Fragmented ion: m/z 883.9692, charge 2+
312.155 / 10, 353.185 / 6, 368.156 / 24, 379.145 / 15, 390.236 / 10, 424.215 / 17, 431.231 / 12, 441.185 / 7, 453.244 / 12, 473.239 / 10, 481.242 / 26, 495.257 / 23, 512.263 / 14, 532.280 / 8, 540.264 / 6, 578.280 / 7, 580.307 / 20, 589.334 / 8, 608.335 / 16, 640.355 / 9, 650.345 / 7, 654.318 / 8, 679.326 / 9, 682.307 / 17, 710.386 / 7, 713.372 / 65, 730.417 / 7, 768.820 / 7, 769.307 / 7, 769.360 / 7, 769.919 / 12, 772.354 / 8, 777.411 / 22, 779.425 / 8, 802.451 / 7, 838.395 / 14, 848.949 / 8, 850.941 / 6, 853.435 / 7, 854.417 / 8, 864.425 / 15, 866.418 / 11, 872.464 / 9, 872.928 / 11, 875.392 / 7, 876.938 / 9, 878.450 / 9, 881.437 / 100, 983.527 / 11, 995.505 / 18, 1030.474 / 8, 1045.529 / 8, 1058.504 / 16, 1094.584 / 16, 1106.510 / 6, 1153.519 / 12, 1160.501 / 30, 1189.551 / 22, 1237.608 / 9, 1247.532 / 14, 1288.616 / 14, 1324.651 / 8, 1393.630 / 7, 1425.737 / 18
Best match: DILPYGFAIHHAGLSR (prob. 90%)
Chemical formula: C82H123N23O21; Mass error: -1.4 ppm; Bonds covered: 4 of 15; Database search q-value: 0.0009
What each peak is: 640.355 y6, 777.411 y7 +H, 1425.737 y13, 713.372 y13(2+), 769.919 y14(2+) +L

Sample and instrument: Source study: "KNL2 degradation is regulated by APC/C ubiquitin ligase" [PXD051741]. Sample source (organism): Arabidopsis thaliana. Sample details: extract: IgG bead affinity purification, in-gel tryptic digest. The protease here was trypsin. Mass spectrometer used: maXis.